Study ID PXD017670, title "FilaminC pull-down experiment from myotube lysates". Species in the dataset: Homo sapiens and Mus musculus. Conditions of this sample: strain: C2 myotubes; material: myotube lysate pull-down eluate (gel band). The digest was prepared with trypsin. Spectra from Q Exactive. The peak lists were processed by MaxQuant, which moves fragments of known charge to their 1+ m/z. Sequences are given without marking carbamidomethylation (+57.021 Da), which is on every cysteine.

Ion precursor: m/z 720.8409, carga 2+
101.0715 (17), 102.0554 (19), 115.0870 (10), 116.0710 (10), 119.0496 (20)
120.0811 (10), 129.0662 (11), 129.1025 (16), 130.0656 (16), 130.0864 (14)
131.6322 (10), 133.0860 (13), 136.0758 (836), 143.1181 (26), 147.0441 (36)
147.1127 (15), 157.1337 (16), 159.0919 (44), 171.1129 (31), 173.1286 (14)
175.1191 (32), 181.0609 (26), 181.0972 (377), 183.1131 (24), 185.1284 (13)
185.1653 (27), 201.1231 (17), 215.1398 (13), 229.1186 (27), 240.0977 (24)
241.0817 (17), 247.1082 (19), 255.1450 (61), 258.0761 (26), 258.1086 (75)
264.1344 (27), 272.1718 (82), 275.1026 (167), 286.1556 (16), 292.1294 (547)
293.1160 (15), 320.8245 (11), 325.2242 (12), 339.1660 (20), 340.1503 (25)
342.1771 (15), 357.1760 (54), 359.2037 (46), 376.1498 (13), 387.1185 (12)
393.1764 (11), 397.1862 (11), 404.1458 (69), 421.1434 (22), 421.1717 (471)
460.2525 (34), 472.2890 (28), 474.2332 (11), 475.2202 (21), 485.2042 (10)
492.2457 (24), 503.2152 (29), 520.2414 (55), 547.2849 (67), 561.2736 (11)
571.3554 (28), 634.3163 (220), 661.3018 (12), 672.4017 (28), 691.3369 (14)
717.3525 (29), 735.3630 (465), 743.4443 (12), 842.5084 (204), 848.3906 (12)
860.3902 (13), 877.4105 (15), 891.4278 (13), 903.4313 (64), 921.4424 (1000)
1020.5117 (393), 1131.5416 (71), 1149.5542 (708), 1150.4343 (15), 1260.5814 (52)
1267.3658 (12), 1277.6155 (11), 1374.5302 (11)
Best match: YQEVWTSSTSPR (confidence 99%)
Mods: none
Monoisotopic mass: 1439.6681 Da
Bond coverage: 11 of 11
Precursor neutral mass: 1439.667 Da
Residues the ladder does not order: none
Labelled peaks: 175.12 -> y1, 272.17 -> y2, 359.20 -> y3, 460.25 -> y4, 547.28 -> y5, 634.32 -> y6, 735.36 -> y7, 921.44 -> y8, 1020.51 -> y9, 1149.55 -> y10, 1277.62 -> y11, 292.13 -> b2, 421.17 -> b3, 520.24 -> b4, 255.15 -> y2-NH3, 342.18 -> y3-NH3, 717.35 -> y7-H2O, 903.43 -> y8-H2O, 1131.54 -> y10-H2O, 1260.58 -> y11-NH3, 275.10 -> b2-NH3, 404.15 -> b3-NH3, 503.22 -> b4-NH3, 264.13 -> a2, 393.18 -> a3, 492.25 -> a4, 201.12 -> internal-EV-CO, 229.12 -> internal-EV, 240.10 -> internal-QE-H2O, 258.11 -> internal-QE, 286.16 -> internal-VW, 339.17 -> internal-QEV-H2O, 357.18 -> internal-QEV, 474.23 -> internal-VWTS, 101.07 -> Q immonium, 102.06 -> E immonium, 136.08 -> Y immonium, 159.09 -> W immonium